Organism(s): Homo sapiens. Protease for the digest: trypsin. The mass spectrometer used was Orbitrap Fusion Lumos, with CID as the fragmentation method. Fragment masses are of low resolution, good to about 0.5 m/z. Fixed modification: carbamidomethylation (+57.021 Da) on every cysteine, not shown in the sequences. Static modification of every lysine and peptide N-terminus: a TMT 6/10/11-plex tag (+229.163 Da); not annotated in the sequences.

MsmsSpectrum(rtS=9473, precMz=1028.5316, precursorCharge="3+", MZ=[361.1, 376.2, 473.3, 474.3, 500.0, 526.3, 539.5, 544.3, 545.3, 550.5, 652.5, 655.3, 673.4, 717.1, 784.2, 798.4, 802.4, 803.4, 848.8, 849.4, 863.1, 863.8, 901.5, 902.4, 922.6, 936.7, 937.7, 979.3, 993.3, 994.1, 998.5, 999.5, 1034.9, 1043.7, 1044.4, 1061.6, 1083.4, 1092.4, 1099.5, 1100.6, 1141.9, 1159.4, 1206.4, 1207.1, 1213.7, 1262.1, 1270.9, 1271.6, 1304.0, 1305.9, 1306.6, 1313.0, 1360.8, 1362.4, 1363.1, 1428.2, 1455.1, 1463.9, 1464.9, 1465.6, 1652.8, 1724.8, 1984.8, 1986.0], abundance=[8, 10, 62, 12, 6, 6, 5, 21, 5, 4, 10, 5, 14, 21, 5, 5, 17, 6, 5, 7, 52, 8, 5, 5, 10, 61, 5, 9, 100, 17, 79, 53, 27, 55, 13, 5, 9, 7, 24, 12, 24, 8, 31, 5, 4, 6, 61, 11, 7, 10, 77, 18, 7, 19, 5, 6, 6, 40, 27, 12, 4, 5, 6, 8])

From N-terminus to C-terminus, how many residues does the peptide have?
23 amino acid residues.

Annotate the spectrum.
b15^2+ 993.3; y7 998.5; b21^2+ 1306.6; y2 473.3; b20^2+ 1270.9; b14^2+ 936.7; b16^2+ 1043.7; y7 isotope 999.5; b13^2+ 863.1; b19^2+ 1206.4; b16-H2O^2+ or b16-NH3^2+ 1034.9; b18^2+ 1141.9; y8 1099.5; b11^2+ 717.1; y3 544.3; y22^2+ 1362.4; y21^2+ 1313.0; y5 802.4; y4 673.4; y2 isotope 474.3; y8 isotope 1100.6; y1 376.2; b10^2+ 652.5; b17-NH3^2+ or b17-H2O^2+ 1083.4; y18^2+ 1159.4; b1 361.1; y3-H2O 526.3; y7^2+ 500.0; y5 isotope 803.4; b13 1724.8; y6 901.5; b8^2+ 539.5; y4-H2O 655.3; b12^2+ 798.4; y3 isotope 545.3; y8^2+ 550.5

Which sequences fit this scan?
MVGSYGPRPEEYEFLTPVEEAPK
Conf.: 0.99

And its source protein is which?
Rho GDP-dissociation inhibitor 2 (ARHGDIB, P52566), residues 142 to 164.

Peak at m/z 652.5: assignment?
The signal at m/z 652.5 corresponds to b10^2+, namely the first 10 residues (MVGSYGPRPE), charge 2+.

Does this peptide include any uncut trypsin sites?
Missed sites: 0.